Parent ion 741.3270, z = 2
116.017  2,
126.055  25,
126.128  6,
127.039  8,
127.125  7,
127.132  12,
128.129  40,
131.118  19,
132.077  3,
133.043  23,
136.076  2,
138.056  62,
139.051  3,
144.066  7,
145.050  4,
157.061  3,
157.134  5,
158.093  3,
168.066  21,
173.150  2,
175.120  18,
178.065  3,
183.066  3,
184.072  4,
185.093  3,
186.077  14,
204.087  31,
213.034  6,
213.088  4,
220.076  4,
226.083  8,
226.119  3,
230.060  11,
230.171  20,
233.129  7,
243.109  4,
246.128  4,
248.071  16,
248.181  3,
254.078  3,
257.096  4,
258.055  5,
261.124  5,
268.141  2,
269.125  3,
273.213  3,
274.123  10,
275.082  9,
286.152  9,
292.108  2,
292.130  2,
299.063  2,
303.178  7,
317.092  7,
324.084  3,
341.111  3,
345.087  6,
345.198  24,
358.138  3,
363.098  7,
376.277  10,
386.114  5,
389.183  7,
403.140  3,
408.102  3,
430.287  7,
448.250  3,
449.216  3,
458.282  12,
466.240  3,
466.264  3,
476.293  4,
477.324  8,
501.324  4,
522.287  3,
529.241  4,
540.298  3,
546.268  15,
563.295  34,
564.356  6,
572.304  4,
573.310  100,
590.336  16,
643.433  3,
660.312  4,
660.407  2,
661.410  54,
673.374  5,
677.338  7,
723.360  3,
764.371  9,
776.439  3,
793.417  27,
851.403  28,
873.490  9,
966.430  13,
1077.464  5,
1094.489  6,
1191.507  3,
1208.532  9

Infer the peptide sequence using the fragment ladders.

The precursor's neutral mass is 1480.639 Da, given m/z 741.3270 and charge 2+.

y ladder, starting at 19.018 for water plus a proton, read from the C-terminus:
y1 175.120: +156.102 = R
y2 303.178: +128.058 = Q
y3 466.240: +163.062 = Y
y4 563.295: +97.055 = P
y5 677.338: +114.043 = N
y6 764.371: +87.033 = S
y7 851.403: +87.032 = S
y8 966.430: +115.027 = maybe D
y9 1094.489: +128.059 = Q
y10 1208.532: +114.043 = N
Last y -> MH+ (whole peptide): 273.11 = tentatively C(+57.02) + L/I, or S + W, order unknown

Sequence with mass gaps: [273.11 Da]NQ[115.027 Da]SSNPYQR.

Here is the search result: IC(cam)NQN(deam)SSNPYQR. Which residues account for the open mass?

273.11: IC(cam), 273.115 by calculation
115.027: N(deam), 115.027 by calculation
Peptide mass: 1480.636 Da (calculated).

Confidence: almost certain
Interpreted peaks: 563.295 y4, 851.403 y7, 133.043 immonium C(cam), 175.120 y1, 546.268 y4-NH3, 966.430 y8, 274.123 b2, 764.371 y6, 1208.532 y10, 286.152 y2-NH3, 677.338 y5, 303.178 y2, 1094.489 y9, 1077.464 y9-NH3, 246.128 a2, 660.312 y5-NH3, 1191.507 y10-NH3, 449.216 y3-NH3, 466.240 y3, 158.093 y1-NH3, 136.076 immonium Y